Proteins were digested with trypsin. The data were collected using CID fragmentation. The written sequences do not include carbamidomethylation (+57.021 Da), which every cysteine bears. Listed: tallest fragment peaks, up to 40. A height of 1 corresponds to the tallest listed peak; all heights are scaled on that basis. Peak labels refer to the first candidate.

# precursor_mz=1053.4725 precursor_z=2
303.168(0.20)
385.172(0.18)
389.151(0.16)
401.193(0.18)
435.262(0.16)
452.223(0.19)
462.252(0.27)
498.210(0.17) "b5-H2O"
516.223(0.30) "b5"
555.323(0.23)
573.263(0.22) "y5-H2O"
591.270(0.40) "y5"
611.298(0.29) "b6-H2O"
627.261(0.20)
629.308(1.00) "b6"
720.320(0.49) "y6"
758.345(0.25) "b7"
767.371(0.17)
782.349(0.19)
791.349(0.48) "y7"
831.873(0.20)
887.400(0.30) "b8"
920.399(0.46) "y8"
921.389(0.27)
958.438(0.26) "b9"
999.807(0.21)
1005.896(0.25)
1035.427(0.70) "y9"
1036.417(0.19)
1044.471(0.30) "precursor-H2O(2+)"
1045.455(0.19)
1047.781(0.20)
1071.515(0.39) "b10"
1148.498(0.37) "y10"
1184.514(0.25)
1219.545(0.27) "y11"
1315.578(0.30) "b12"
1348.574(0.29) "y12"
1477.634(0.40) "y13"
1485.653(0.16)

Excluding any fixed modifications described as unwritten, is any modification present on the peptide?
None to report.

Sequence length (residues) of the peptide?
19 residues.

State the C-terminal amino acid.
Arginine, R.

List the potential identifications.
DTLDALEEALDEAESEEAR (0.99)

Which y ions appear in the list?
y5, y6, y7, y8, y9, y10, y11, y12 and y13.

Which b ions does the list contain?
b5, b6, b7, b8, b9, b10 and b12.